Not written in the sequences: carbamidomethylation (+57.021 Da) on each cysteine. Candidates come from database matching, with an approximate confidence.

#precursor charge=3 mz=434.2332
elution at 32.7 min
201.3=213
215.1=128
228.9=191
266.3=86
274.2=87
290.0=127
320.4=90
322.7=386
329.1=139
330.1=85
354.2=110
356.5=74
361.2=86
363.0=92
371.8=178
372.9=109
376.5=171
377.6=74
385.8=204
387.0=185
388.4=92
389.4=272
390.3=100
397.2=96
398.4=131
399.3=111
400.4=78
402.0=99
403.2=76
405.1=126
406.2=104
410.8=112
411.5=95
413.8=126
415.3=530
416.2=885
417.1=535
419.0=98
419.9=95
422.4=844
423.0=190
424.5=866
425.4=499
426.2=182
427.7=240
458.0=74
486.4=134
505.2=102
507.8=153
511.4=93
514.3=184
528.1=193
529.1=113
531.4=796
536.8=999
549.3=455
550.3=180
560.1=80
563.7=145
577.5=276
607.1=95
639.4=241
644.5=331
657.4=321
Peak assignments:
- 274.2: y2
- 531.4: y4
- 644.5: y5
- 322.7: y5^2+
- 422.4: y7^2+
- 486.4: y8^2+
- 536.8: y9^2+
- 657.4: b6
- 385.8: b7^2+
Shortlist: {"DLTQAQINE(me)VR": 0.90}
Mods: methylation on E9; Precursor mass error: -0.4 ppm; Explained intensity: 29%; Bonds covered: 6 of 10; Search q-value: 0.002; Stretches of unproven order: D1-L2, A5-Q6, N8-E9, V10-R11

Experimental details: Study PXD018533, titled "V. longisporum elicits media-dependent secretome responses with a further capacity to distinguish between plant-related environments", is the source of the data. Organism: Verticillium longisporum. Sample details: strain: Vl43; material: culture supernatant (exoproteome); medium: simulated xylem medium; time: 4 days in test medium after 4 days pre-culture. The protein sample was treated with trypsin for digestion. Acquisition: CID on LTQ Orbitrap Velos. Fragments were measured at unit resolution, so match them within 0.5 m/z.